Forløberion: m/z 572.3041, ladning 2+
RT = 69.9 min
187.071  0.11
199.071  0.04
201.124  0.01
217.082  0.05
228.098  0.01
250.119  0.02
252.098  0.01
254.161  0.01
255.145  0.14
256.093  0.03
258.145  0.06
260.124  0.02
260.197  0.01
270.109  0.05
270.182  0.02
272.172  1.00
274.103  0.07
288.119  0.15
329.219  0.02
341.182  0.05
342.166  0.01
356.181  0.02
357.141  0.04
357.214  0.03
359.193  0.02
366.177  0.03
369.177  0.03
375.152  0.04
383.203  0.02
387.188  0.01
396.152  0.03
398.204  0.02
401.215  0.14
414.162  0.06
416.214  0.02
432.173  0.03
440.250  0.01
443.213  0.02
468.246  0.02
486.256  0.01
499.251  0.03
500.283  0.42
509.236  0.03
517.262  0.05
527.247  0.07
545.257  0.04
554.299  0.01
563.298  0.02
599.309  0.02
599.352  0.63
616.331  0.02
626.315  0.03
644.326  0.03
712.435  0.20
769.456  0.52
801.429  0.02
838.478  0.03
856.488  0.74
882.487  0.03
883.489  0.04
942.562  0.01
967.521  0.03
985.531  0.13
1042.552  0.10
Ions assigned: y2+ +PR 272.172, y3+ +E 401.215, y4+ +V 500.283, y5+ +V 599.352, y6+ +L 712.435, y7+ +G 769.456, y8+ +S 856.488, y9+ +E 985.531, y10+ +G 1042.552, b3+ +TGE 288.119, b4+ +S 375.152, b5+ +G 432.173, b6+ +L 545.257, b7+ +V 644.326, y2-H2O+ 254.161, y2-NH3+ 255.145, y3-H2O+ 383.203, y8-H2O+ 838.478, y9-H2O+ 967.521, b3-H2O+ 270.109, b4-H2O+ 357.141, b5-H2O+ 414.162, b6-H2O+ 527.247, b7-H2O+ 626.315, a3+ 260.124, a6+ 517.262, a7+ 616.331, prec-H2O++ 563.298, int(GE) 187.071, int(ES-H2O) 199.071, int(ES) 217.082, int(GES-H2O) 256.093, int(SGL) 258.145, int(GLV) 270.182, int(GES) 274.103, int(SGLV) 357.214, int(ESGL) 387.188
Putative IDs: {"TGESGLVVEPR": "very strong, 99%"}
PTMs: none
Theoretical neutral mass: 1142.5932 Da
Mass error: +0.4 ppm
Explained intensity: 90%
Backbone bonds with an ion: 9 of 10
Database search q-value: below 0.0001
Protein match: CBS domain protein (CT2044, Q8KAV7)
Residues: 39-49
Species: Chlorobaculum tepidum
Measured neutral mass: 1142.594 Da
Order taken from the database: P10-R11

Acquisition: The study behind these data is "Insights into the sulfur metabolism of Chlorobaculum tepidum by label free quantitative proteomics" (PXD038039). Biological source: Chlorobaculum tepidum TLS. Protease: trypsin. The fragments were produced by HCD.